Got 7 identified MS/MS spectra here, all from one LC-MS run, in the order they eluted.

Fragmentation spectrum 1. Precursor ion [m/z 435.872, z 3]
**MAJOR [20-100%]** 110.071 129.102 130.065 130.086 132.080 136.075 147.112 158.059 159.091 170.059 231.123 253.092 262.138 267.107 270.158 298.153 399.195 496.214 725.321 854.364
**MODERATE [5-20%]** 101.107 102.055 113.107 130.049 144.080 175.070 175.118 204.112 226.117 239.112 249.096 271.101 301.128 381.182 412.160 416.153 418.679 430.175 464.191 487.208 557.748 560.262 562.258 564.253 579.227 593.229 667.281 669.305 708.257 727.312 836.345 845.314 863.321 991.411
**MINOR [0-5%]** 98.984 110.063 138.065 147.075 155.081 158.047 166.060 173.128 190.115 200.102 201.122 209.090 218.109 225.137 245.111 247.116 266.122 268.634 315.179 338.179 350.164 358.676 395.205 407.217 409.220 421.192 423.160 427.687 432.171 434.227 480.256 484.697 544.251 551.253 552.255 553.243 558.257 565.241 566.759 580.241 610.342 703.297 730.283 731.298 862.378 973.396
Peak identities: 147.112 y1 +K, 262.138 y2 +D, 399.195 y3 +H, 200.102 y3++, 562.258 y4 +Y, 725.321 y5 +Y, 854.364 y6 +E, 427.687 y6++, 991.411 y7 +H, 496.214 y7++, 560.262 y8++ +K, 315.179 b2 +WK, 580.241 b8++, 129.102 y1-H2O, 130.086 y1-NH3, 245.111 y2-NH3, 381.182 y3-H2O, 544.251 y4-H2O, 836.345 y6-H2O, 418.679 y6-H2O++, 487.208 y7-H2O++, 551.253 y8-H2O++, 298.153 b2-NH3, 434.227 b3-H2O, 218.109 b3-NH3++, 564.253 b4-NH3, 727.312 b5-NH3, 239.112 internal HE-CO, 249.096 internal HE-H2O, 253.092 internal HD, 267.107 internal HE, 301.128 internal YH, 416.153 internal YHD, 464.191 internal YYH, 593.229 internal HEYY, 101.107 imm K, 102.055 imm E, 110.071 imm H, 136.075 imm Y, 159.091 imm W
Putative peptide: WKHEYYHDK
Confidence: 0.99

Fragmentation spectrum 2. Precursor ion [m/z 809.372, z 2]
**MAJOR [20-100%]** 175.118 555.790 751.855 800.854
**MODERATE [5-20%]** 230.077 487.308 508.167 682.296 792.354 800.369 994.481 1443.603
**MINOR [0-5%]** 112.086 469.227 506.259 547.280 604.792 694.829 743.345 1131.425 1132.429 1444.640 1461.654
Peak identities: 175.118 y1 +R, 487.308 y4 +GVR, 506.259 y9++, 555.790 y10++ +V, 694.829 y12++ +YD, 751.855 y13++ +N, 230.077 b2 +DN, 508.167 b4 +YD, 1131.425 b10, 1443.603 b13 +GVR, 469.227 y8-NH3++, 994.481 y9-NH3, 547.280 y10-NH3++, 604.792 y11-NH3++, 743.345 y13-NH3++, 800.369 precursor-H2O++, 800.854 precursor-NH3++, 112.086 imm R-NH3, 1132.429 b10 M+1
Putative peptide: DNYDVGHSNEGVRR
Confidence: 0.90

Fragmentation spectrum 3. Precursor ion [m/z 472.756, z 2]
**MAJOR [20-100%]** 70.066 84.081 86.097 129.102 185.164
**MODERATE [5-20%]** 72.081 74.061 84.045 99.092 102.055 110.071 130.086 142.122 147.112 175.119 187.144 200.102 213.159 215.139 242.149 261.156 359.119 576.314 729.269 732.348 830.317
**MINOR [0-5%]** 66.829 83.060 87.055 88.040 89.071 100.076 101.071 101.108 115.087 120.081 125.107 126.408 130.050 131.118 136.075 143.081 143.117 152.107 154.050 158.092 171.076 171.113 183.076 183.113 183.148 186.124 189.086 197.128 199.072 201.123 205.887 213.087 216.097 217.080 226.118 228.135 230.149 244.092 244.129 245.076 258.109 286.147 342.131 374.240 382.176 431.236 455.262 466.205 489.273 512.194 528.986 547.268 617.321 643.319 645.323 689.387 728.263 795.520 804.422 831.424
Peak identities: 147.112 y1 +K, 261.156 y2 +N, 374.240 y3 +I, 617.321 y5 +EN, 732.348 y6 +D, 831.424 y7 +V, 213.159 b2 +LV, 129.102 y1-H2O, 130.086 y1-NH3, 244.129 y2-NH3, 185.164 a2, 359.119 internal DEN, 72.081 imm V, 84.045 imm E-H2O, 84.081 imm K-NH3, 86.097 imm L/I, 87.055 imm N, 88.040 imm D, 101.108 imm K, 102.055 imm E
Putative peptide: LVDENINK
Confidence: 0.99

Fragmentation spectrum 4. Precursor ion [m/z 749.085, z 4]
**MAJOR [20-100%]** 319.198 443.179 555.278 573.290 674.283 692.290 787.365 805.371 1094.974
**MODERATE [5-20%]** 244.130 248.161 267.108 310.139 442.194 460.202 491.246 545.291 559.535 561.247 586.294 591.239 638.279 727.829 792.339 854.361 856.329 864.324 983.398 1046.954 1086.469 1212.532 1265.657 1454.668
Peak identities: 248.161 y2 +TK, 319.198 y3 +A, 491.246 y5 +GD, 638.279 y6 +M(ox), 854.361 y8 +SE, 983.398 y9 +E, 1212.532 y11 +TK, 1454.668 y13 +EI, 727.829 y13++, 1094.974 y19++, 591.239 b5, 692.290 b6 +T, 805.371 b7 +I, 1086.469 y19-NH3++, 674.283 b6-H2O, 787.365 b7-H2O, 244.130 internal KD, 443.179 internal PTED, 460.202 internal KDDT
Putative peptide: TMKDDTIPTEDYEEITKESEM(ox)GDATK
Confidence: 0.90

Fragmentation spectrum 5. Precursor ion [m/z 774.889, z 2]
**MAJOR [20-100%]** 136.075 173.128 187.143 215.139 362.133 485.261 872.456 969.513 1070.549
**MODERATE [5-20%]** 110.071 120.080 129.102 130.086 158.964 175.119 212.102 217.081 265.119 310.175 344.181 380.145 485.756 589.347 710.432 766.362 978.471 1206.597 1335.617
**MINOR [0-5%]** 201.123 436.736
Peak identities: 175.119 y1 +R, 589.347 y5, 872.456 y8 +PGE, 436.736 y8++, 969.513 y9 +P, 485.261 y9++, 1070.549 y10 +T, 217.081 b2 +DT, 380.145 b3 +Y, 362.133 b3-H2O, 766.362 precursor-NH3++, 173.128 internal VT-CO, 201.123 internal VT, 265.119 internal TY, 120.080 imm F, 136.075 imm Y
Putative peptide: DTYVTPPGEGFLPR
Confidence: 0.99

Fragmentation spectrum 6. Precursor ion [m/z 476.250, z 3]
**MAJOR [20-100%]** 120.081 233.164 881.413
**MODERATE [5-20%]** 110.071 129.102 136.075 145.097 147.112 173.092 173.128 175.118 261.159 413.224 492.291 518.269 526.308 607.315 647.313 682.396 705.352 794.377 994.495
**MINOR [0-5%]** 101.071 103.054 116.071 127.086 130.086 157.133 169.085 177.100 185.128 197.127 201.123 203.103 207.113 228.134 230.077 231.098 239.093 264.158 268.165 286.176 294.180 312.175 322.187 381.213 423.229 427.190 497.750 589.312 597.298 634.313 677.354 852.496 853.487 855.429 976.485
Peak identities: 147.112 y1 +K, 294.180 y2 +F, 381.213 y3 +S, 518.269 y4 +H, 647.313 y5 +E, 794.377 y6 +F, 881.413 y7 +S, 994.495 y8 +L, 497.750 y8++, 261.159 b2 +FL, 129.102 y1-H2O, 130.086 y1-NH3, 976.485 y8-H2O, 233.164 a2, 145.097 internal TA-CO, 157.133 internal AL-CO, 173.092 internal TA, 173.128 internal LS-CO, 185.128 internal AL, 201.123 internal LS, 268.165 internal LTA-H2O, 286.176 internal LTA, 110.071 imm H, 120.081 imm F
Putative peptide: FLTALSFEHSFK
Confidence: 0.99

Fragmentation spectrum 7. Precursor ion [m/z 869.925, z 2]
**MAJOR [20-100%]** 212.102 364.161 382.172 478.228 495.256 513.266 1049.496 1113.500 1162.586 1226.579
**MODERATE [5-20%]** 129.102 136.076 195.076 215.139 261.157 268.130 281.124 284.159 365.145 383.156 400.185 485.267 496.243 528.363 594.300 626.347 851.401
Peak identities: 261.157 y2 +NK, 594.300 y4 +FW, 1113.500 y9, 1226.579 y10 +L, 212.102 b2 +NP, 400.185 b4 +ST, 513.266 b5 +L, 626.347 b6 +L, 129.102 y1-H2O, 851.401 y7-CH4SO, 1049.496 y9-CH4SO, 1162.586 y10-CH4SO, 195.076 b2-NH3, 281.124 b3-H2O, 382.172 b4-H2O, 383.156 b4-NH3, 495.256 b5-H2O, 496.243 b5-NH3, 485.267 a5, 215.139 internal TL
Putative peptide: NPSTLLPTSSM(ox)FWNK
Confidence: 0.90

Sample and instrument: Taxon: Saccharomyces cerevisiae. Experimental condition: material: whole cell lysate, affinity pulldown eluate; medium: YPD; time: mid-exponential phase. Proteins were cut into peptides with trypsin. The instrument used was Q Exactive.